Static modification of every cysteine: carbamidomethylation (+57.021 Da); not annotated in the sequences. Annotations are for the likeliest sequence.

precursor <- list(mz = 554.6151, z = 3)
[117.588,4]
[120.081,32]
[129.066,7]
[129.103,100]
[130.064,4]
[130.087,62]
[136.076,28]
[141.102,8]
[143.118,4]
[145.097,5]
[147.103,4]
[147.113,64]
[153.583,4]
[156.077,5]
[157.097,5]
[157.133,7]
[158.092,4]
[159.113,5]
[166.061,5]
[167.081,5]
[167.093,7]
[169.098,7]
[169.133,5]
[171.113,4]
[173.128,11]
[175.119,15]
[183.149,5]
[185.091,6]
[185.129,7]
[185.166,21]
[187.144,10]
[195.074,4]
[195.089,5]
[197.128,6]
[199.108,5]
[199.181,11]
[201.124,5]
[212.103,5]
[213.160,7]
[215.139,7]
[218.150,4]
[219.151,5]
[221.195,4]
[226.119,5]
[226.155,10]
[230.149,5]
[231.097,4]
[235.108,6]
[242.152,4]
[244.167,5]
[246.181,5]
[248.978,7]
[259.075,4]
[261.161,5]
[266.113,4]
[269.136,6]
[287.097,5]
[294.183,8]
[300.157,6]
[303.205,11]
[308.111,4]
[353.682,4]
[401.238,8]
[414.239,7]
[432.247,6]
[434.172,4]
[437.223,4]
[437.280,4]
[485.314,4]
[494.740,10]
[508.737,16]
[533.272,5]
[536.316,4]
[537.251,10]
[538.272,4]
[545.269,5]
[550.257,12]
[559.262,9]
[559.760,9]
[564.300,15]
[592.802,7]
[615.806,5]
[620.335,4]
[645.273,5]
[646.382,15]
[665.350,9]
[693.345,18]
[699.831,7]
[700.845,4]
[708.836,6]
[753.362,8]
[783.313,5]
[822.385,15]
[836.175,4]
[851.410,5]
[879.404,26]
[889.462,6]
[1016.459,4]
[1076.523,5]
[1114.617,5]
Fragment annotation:
y1 147.113
y2 246.181
y3 303.205
y4 432.247
y6 646.382
y13^2 753.362
b3 401.238
b3^2 201.124
b4 564.300
b5 693.345
b6 822.385
b7 879.404
b8 1016.459
b8^2 508.737
b9^2 559.262
b10^2 615.806
b12^2 708.836
y1-H2O 129.103
y1-NH3 130.087
y4-H2O 414.239
b9-H2O^2 550.257
b12-H2O^2 699.831
a5 665.350
a7 851.410
internal-LEG 300.157
Y immonium 136.076
b9^2 13C 559.760
Best match: RMLYEEGHTLEGVK (prob. 99%)
Modifications: none
Formula: C72H116N20O23S
Calculated monoisotopic mass: 1660.8243 Da
Precursor mass error: -0.5 ppm
Bonds covered: 12 of 13
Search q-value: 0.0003
Protein match: Transcriptional regulator, MerR family (NITMOv2_4462, A0A0K2GIS1)
Location: 64-77
Protein's organism: Nitrospira moscoviensis
Neutral mass: 1660.823 Da

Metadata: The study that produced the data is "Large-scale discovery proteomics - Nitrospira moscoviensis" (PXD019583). Source organism: Nitrospira moscoviensis. Recorded for this sample: strain: M-1; genome: NZ_CP011801.1; material: cells; medium: NOB mineral salts medium with nitrite; setting: membrane bioreactor, steady state; extract: membrane protein fraction (DDM solubilised). Peptides were produced with trypsin as the protease. Mass spectrometer: Q Exactive.